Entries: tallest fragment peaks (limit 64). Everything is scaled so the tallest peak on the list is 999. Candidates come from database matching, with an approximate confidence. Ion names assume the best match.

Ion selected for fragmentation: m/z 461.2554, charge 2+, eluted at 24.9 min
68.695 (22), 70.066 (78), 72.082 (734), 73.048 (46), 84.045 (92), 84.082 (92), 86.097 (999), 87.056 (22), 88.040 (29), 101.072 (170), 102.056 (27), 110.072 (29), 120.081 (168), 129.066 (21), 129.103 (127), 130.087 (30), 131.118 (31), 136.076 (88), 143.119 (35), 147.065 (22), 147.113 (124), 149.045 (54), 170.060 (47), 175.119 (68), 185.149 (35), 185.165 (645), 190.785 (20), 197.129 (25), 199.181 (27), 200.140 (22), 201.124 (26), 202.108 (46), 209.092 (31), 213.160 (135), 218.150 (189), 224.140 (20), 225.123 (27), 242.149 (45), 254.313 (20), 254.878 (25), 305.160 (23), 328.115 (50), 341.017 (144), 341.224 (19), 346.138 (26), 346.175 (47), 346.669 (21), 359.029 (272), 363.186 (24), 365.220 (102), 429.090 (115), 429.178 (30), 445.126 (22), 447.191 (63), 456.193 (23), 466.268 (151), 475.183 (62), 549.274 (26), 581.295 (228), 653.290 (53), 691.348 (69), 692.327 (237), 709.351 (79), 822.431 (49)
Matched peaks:
147.113	y1
218.150	y2
365.220	y3
466.268	y4
581.295	y5
709.351	y6
822.431	y7
213.160	b2
129.103	y1-H2O
130.087	y1-NH3
200.140	y2-H2O
201.124	y2-NH3
225.123	y4-NH3++
691.348	y6-H2O
692.327	y6-NH3
346.175	y6-H2O++
346.669	y6-NH3++
185.165	a2
242.149	internal LQ
72.082	imm(V)
84.045	imm(Q-NH3)
84.082	imm(K-NH3)
86.097	imm(L/I)
101.072	imm(Q)
120.081	imm(F)
Proposed peptide: VLQN[Deamidated]TFAK
Probability correct: 99%
PTMs: deamidation on N4
Formula: C42H68N10O13
Monoisotopic mass: 920.4967 Da
Matched intensity: 72%
Bonds covered: 7 of 7
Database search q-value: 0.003
Protein match: End binding 1 protein (FUG_LOCUS103818, A0A1B0P444)
Taxon: Gibberella zeae
Neutral mass: 920.496 Da
Order not shown by the fragments: none

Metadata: Derived from Fusarium graminearum. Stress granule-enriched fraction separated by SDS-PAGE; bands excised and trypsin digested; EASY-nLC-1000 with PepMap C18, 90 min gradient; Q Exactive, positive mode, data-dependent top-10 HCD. Sample conditions: extract: stress granule-enriched fraction. Proteins were cut into peptides with trypsin. Recorded on Q Exactive.